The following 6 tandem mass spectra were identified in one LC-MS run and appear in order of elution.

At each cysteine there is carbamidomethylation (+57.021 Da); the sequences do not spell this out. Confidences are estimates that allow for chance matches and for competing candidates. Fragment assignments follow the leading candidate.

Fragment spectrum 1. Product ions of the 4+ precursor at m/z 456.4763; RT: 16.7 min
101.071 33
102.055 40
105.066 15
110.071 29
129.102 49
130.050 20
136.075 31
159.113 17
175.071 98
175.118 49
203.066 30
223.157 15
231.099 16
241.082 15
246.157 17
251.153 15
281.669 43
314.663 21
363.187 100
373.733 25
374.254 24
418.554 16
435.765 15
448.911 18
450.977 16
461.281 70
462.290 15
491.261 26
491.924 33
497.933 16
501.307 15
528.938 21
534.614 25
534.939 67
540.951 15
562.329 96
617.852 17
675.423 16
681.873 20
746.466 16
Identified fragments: 175.118 y1, 374.254 y3, 461.281 y4, 562.329 y5, 281.669 y5 2+, 675.423 y6, 746.466 y7, 373.733 y7 2+, 681.873 y12 2+, 497.933 y13 3+, 203.066 b2, 175.071 a2, 231.099 int TE, 101.071 imm. Q, 102.055 imm. E
Hits:
1. DSQEEEKTEALTSAKR as its M+1 isotope | high, 90%
Molecular formula: C73H124N22O32; Backbone bonds with an ion: 9 of 15; Protein match: Gelsolin (GSN, P06396)

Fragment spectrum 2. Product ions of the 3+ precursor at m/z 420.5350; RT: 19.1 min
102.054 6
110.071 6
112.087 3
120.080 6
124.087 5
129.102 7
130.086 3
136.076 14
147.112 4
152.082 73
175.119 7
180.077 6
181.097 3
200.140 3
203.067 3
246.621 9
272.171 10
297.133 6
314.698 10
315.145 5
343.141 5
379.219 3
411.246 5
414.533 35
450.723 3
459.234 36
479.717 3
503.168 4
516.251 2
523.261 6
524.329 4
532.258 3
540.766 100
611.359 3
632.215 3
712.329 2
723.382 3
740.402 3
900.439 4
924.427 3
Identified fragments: 175.119 y1, 272.171 y2, 314.698 y5 2+, 379.219 y6 2+, 459.234 y7 2+, 540.766 y8 2+, 180.077 b1, 343.141 b2, 503.168 b3, 632.215 b4, 411.246 y3-NH3, 524.329 y4-NH3, 611.359 y5-NH3, 740.402 y6-NH3, 900.439 y7-NH3, 450.723 y7-NH3 2+, 532.258 y8-NH3 2+, 152.082 a1, 315.145 a2, 414.533 prec-H2O 3+, 102.054 imm. E, 110.071 imm. H, 112.087 imm. R-NH3, 136.076 imm. Y
Hits:
1. [Acetyl]-HYCESLRPR | very high, 99%
Molecular formula: C53H82N18O16S; Backbone bonds with an ion: 6 of 8; Protein match: LIM and cysteine-rich domains protein 1 (LMCD1, Q9NZU5)

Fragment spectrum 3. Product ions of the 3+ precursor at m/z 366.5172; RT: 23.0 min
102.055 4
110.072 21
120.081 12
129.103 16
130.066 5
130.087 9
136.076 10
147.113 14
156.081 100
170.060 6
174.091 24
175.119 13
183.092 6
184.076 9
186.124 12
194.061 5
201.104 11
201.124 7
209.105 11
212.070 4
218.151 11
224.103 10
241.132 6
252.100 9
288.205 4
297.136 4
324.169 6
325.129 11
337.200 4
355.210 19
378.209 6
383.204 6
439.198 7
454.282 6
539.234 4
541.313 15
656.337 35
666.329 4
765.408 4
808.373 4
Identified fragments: 147.113 y1, 218.151 y2, 355.210 y3, 454.282 y4, 541.313 y5, 656.337 y6, 378.209 y7 2+, 129.103 y1-H2O, 130.087 y1-NH3, 201.124 y2-NH3, 337.200 y3-H2O, 325.129 b2-H2O, 539.234 b4-H2O, 201.104 a1, 324.169 int SVH, 439.198 int DSVH, 110.072 imm. H
Hits:
1. [Acetyl]-WNVDSVHAK | very high, 99%
Molecular formula: C49H72N14O15; Backbone bonds with an ion: 7 of 8; Protein match: Alpha-parvin (PARVA, Q9NVD7)

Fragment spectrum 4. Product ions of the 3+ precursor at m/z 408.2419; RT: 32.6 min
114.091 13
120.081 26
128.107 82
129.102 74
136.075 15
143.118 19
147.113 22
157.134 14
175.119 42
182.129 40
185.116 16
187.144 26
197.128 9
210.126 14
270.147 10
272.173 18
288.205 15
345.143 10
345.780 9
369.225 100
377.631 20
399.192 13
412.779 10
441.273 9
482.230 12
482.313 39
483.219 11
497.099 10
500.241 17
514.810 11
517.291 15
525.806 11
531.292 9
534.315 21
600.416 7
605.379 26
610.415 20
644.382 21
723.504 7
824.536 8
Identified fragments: 175.119 y1, 272.173 y2, 369.225 y3, 185.116 y3 2+, 482.313 y4, 610.415 y5, 723.504 y6, 824.536 y7, 412.779 y7 2+, 534.315 y9 2+, 270.147 b2, 399.192 b3, 500.241 b4, 525.806 y9-NH3 2+, 482.230 b4-H2O, 483.219 b4-NH3, 128.107 a1, 345.143 int NET
Hits:
1. [Acetyl]-INETLKLPPR | very high, 99%
Molecular formula: C55H95N15O16; Backbone bonds with an ion: 9 of 9; Protein match: Alpha-parvin (PARVA, Q9NVD7)

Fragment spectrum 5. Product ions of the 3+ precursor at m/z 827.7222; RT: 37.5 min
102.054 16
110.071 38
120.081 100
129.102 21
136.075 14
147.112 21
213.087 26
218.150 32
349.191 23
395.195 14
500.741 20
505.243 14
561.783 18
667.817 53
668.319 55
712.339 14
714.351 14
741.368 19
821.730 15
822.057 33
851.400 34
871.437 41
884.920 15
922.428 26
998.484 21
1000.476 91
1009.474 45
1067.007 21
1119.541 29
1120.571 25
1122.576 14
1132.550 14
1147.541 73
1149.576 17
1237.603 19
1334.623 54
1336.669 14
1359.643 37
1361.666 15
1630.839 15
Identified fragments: 147.112 y1, 218.150 y2, 349.191 y3, 851.400 y7, 922.428 y8, 1009.474 y9, 505.243 y9 2+, 561.783 y10 2+, 1334.623 y12, 667.817 y12 2+, 871.437 b7, 1000.476 b8, 500.741 b8 2+, 1147.541 b9, 1359.643 b11, 1067.007 b18 2+, 129.102 y1-H2O, 821.730 prec-H2O 3+, 822.057 prec-NH3 3+, 213.087 int PD, 102.054 imm. E, 110.071 imm. H, 120.081 imm. F, 668.319 y12 2+ 13C
Hits:
1. [Acetyl]-LRFPAEDEFPDLSAHNNHMAK | very high, 99%
Molecular formula: C109H161N31O34S; Backbone bonds with an ion: 10 of 20; Protein match: Creatine kinase B-type (CKB, P12277)

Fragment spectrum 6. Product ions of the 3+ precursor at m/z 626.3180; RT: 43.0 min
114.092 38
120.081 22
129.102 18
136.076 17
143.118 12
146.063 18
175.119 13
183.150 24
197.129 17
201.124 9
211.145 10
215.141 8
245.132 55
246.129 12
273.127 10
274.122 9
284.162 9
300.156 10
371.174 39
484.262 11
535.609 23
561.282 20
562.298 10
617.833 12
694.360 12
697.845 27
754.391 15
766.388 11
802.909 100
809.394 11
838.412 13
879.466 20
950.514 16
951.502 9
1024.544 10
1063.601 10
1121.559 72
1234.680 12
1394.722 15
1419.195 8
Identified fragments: 175.119 y1, 694.360 y6, 809.394 y7, 1121.559 y10, 561.282 y10 2+, 617.833 y11 2+, 697.845 y12 2+, 754.391 y13 2+, 802.909 y14 2+, 535.609 y14 3+, 273.127 b2, 114.092 a1, 245.132 a2, 183.150 int PI-CO, 211.145 int PI, 246.129 int IC-CO, 274.122 int IC, 300.156 int AEV, 371.174 int PIC, 484.262 int PICL, 136.076 imm. Y
Hits:
1. [Acetyl]-VMPICLPSKDYAEVGR | very high, 99%
Molecular formula: C82H133N21O25S2; Backbone bonds with an ion: 8 of 15; Protein match: Haptoglobin (HP, P00738)

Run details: The sample was prepared from Homo sapiens. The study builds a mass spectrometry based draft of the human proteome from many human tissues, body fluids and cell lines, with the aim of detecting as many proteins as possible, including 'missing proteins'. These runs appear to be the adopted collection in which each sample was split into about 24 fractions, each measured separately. The digestion used trypsin. Fragmentation technique: HCD.